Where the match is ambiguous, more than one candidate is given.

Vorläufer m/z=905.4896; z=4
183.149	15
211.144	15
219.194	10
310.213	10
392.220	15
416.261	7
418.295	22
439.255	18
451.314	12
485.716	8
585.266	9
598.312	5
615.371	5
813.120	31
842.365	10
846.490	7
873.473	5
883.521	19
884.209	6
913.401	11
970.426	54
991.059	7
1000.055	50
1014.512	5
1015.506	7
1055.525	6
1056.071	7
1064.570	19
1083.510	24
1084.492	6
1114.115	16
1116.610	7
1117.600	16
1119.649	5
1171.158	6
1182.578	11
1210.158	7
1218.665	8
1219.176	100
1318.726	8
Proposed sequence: [iTRAQ8plex]-IC[Trioxidation]QESGLVPIVEPEILIDGTHDLATTAK[iTRAQ8plex] (35%)
Neutral mass: 3617.929 Da
Fragment assignments: 183.149 -> int PI-28 | 211.144 -> int PI | 310.213 -> int LVP | 418.295 -> b1 | 439.255 -> int PIVE | 451.314 -> y1 | 813.120 -> y20^3+ | 970.426 -> b6 | 991.059 -> y16-18^2+ | 1000.055 -> y16^2+ | 1055.525 -> a7 | 1056.071 -> y17-17^2+ | 1064.570 -> y17^2+ | 1083.510 -> b7 | 1114.115 -> y18^2+ | 1182.578 -> b8 | 1210.158 -> y20-18^2+ | 1219.176 -> y20^2+ | 1318.726 -> y10

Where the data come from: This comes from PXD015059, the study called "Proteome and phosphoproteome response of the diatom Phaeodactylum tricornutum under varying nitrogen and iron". This one is from Phaeodactylum tricornutum. Sample conditions: material: cells. Enzyme used for proteolysis: trypsin. Mass spectrometer: LTQ Orbitrap Velos.